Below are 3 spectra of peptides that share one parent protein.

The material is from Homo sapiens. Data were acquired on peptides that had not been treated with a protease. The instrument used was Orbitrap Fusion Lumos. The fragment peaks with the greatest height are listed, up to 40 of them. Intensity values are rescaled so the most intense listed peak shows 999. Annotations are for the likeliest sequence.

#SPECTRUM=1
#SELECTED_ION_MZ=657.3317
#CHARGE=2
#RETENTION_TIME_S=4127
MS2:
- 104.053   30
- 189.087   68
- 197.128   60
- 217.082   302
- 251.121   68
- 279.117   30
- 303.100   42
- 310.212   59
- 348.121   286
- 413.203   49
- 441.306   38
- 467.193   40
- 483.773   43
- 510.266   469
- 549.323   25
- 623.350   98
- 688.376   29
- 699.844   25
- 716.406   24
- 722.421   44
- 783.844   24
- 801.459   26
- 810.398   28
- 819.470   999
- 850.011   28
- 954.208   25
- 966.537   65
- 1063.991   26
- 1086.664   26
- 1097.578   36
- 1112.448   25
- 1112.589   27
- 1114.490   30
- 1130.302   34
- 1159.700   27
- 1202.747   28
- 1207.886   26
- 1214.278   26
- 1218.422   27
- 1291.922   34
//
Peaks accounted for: 510.266 y5; 623.350 y6; 722.421 y7; 819.470 y8; 966.537 y9; 483.773 y9^2; 1097.578 y10; 217.082 b2; 348.121 b3; 801.459 y8-H2O; 189.087 a2; 197.128 PV internal; 251.121 MF-CO internal; 279.117 MF internal; 310.212 PVL internal; 104.053 imm(M)
Candidate sequences:
  SEMFPVLPGSHL: almost certain

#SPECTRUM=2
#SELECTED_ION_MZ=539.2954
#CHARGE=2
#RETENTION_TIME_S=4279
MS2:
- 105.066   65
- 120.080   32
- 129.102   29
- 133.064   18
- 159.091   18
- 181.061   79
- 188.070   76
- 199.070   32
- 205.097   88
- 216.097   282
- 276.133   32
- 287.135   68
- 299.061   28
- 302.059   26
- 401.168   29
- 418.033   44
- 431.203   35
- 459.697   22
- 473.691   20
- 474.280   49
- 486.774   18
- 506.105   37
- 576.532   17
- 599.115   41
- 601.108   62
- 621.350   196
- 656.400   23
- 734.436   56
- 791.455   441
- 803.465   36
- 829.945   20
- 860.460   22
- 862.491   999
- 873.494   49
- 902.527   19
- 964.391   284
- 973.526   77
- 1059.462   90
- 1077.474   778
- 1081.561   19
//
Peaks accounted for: 205.097 y1; 474.280 y3; 621.350 y4; 734.436 y5; 791.455 y6; 862.491 y7; 216.097 b2; 287.135 b3; 873.494 b8; 973.526 y8-NH3; 199.070 b2-NH3; 120.080 imm(F); 159.091 imm(W)
Candidate sequences:
  SQAGLFRLW: almost certain

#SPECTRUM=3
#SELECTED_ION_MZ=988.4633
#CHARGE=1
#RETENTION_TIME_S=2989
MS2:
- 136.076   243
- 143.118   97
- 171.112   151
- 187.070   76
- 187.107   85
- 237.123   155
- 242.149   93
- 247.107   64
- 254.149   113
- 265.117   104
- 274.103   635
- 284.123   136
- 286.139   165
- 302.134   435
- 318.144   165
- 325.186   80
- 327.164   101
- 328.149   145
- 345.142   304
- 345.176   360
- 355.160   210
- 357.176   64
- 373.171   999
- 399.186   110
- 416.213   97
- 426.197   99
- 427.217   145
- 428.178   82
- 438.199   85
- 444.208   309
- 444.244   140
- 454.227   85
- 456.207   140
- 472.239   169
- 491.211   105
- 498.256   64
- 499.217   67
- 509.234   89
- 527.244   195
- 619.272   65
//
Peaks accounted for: 345.142 y2; 187.107 b2; 302.134 b3; 373.171 b4; 472.239 b5; 428.178 y3-H2O; 499.217 y4-H2O; 355.160 b4-H2O; 454.227 b5-H2O; 345.176 a4; 444.244 a5; 242.149 AVA internal; 274.103 SDA internal; 286.139 DAV internal; 357.176 DAVA internal; 136.076 imm(Y)
Candidate sequences:
  VSDAVATYY: almost certain

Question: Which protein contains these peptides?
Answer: DNA polymerase epsilon catalytic subunit A (POLE, Q07864).